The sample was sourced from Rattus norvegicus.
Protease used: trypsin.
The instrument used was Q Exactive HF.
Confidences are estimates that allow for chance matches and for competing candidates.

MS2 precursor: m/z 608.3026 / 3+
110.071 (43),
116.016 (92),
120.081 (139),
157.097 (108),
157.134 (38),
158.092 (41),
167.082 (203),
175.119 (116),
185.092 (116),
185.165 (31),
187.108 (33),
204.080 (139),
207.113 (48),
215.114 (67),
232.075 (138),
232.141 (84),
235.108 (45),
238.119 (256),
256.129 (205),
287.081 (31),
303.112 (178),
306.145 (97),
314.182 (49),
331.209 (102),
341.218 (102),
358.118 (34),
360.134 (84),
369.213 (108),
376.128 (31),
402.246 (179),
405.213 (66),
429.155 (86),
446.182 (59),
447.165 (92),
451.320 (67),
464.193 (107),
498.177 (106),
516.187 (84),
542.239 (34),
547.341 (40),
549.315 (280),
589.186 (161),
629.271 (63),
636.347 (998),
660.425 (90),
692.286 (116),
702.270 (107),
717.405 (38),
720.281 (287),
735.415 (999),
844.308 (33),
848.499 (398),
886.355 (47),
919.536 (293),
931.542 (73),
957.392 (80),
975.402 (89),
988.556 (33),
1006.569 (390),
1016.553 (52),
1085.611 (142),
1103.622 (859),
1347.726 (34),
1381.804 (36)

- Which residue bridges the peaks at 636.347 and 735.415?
  Measured gap 99.068 versus residue mass 99.068: a match to valine (V).

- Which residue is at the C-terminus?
  R (arginine).

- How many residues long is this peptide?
  18 residues.

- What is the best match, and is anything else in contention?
  - C(+57.02)AAGSC(+57.02)IPSAIVSFAVGR - almost certain

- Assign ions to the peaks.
  735.42	y7
636.35	y6
1103.62	y11
848.50	y8
1006.57	y10
919.54	y9
720.28	b7
549.32	y5
238.12	internal PSA-H2O
256.13	internal PSA
167.08	internal PS-H2O
402.25	y4
303.11	b3
589.19	b6-H2O
1085.61	y11-H2O
120.08	imm(F)
204.08	a2
232.08	b2
185.09	internal PS
175.12	y1
692.29	a7
369.21	internal IPSA
157.10	internal VG
702.27	b7-H2O
331.21	y3
306.15	internal SFA
447.17	b5
975.40	b10
429.16	b5-H2O
360.13	b4
232.14	y2
957.39	b10-H2O
215.11	y2-NH3
405.21	internal VSFA
314.18	y3-NH3
207.11	internal SF-CO
886.36	b9-H2O
235.11	internal SF
158.09	y1-NH3
717.41	y7-H2O
988.56	y10-H2O
187.11	internal VS
376.13	internal AGSC(+57.02)

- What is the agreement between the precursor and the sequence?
  The error is -0.3 ppm relative to the theoretical m/z of 608.3028.